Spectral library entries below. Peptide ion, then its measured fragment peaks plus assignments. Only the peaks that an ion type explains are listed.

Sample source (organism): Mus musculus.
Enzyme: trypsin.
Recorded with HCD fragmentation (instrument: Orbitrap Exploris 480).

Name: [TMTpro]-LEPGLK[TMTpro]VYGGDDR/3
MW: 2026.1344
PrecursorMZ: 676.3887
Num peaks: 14
158.093 9 y1-NH3
175.120 77 y1
290.147 100 y2
305.215 40 cleaved tag
390.305 13 a1
418.300 36 b1
519.218 11 y5
519.348 9 a2
547.344 41 b2
682.283 16 y6
701.416 10 b4
740.911 29 y11^2+
781.352 12 y7
1480.817 24 y11
Confidence in the match: near certain, 99%

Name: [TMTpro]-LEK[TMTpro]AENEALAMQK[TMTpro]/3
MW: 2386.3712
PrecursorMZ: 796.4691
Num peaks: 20
305.215 66 cleaved tag
390.305 14 a1
418.300 31 b1
451.321 100 y1
490.327 9 b3^2+
547.343 16 b2
562.354 13 y2-NH3
579.381 38 y2
590.369 14 b5^2+
633.392 8 EK[TMTpro]A internal
647.389 17 b6^2+
710.422 43 y3
711.911 64 b7^2+
747.430 70 b8^2+
781.460 45 y4
803.972 33 b9^2+
839.491 23 b10^2+
894.545 19 y5
965.581 15 y6
1337.718 9 y9
Confidence in the match: near certain, 99%

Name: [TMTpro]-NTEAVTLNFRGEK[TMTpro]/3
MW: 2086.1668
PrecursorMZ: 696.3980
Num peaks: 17
305.215 76 cleaved tag
419.258 49 b1
451.322 89 y1
520.307 25 b2
637.387 68 y3
649.351 77 b3
719.924 22 y10^2+
720.389 100 b4
776.463 24 y4-NH3
819.459 58 b5
902.496 24 b6-H2O
920.505 39 b6
1054.599 23 y6
1268.734 53 y8
1367.801 29 y9
1438.841 21 y10
1567.882 24 y11
Confidence in the match: near certain, 99%